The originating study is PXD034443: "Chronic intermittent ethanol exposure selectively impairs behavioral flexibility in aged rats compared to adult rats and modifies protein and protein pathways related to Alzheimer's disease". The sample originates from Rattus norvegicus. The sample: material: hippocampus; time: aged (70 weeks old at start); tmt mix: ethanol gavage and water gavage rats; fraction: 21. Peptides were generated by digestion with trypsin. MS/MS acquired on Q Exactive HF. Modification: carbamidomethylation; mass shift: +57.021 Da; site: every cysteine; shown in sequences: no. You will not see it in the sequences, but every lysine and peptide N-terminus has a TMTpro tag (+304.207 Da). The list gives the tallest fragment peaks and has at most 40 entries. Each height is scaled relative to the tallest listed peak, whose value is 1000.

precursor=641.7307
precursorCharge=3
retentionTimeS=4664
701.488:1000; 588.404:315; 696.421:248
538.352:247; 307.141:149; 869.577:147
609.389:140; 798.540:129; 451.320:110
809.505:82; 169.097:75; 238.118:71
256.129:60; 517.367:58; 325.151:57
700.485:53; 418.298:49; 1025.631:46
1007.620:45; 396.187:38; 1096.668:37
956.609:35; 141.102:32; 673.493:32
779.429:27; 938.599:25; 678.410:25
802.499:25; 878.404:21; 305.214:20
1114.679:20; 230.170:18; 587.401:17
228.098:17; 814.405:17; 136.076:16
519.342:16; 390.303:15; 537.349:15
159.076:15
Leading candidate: IVALPASSALSASK
Estimated confidence: 99%
Mods: only the fixed ones | Molecular formula: C74[13C]14H153N17[15N]4O25 | Explained intensity: 85% | Bonds covered: 12 of 13 | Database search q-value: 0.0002 | Source protein: Metabotropic glycine receptor (Gpr158, D4A6L0) | Taxon: Rattus norvegicus | Residues whose order the peaks leave open: S8-A9
Peak labels: int(PA-CO) 141.102; int(AS) 159.076; int(PA) 169.097; int(PAS-H2O) 238.118; int(PAS) 256.129; whole tag 305.214; a1 390.303; b1 418.298; y1 451.320; b2 517.367; y2 538.352; b3 588.404; y3 609.389; a4 673.493; y4-H2O 678.410; y4 696.421; b4 701.488; b5 798.540; y5 809.505; b6 869.577; b7-H2O 938.599; b7 956.609; b8-H2O 1025.631; b9-H2O 1096.668; b9 1114.679